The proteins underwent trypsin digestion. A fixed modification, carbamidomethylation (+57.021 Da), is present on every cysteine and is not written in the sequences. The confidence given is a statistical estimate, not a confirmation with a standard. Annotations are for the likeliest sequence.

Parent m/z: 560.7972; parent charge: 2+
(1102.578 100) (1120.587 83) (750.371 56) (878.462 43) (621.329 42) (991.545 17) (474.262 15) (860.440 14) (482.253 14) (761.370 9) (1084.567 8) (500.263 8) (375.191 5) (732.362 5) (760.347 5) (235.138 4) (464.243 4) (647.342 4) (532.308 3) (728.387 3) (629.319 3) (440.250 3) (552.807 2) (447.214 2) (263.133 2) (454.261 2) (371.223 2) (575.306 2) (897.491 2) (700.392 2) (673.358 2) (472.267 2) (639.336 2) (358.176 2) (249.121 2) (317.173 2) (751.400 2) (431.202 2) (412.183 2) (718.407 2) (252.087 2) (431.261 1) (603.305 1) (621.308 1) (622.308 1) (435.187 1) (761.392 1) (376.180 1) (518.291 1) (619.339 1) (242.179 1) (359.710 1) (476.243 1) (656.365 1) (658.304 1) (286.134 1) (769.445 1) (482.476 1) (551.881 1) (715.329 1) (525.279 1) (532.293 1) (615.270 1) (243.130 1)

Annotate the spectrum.
- y3, 375.19
- y4, 474.26
- y5, 621.33
- y6, 750.37
- y7, 878.46
- y8, 991.55
- b2, 243.13
- b3, 371.22
- b4, 500.26
- b5, 647.34
- y3-17, 358.18
- y6-18, 732.36
- y7-18, 860.44
- b4-18, 482.25
- b5-18, 629.32
- b6-18, 728.39
- a4, 472.27
- a5, 619.34
- prec, 1120.59
- int(EFV), 376.18
- int(LKEF), 518.29

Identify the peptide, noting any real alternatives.
ELKEFVAER
Probability: 0.99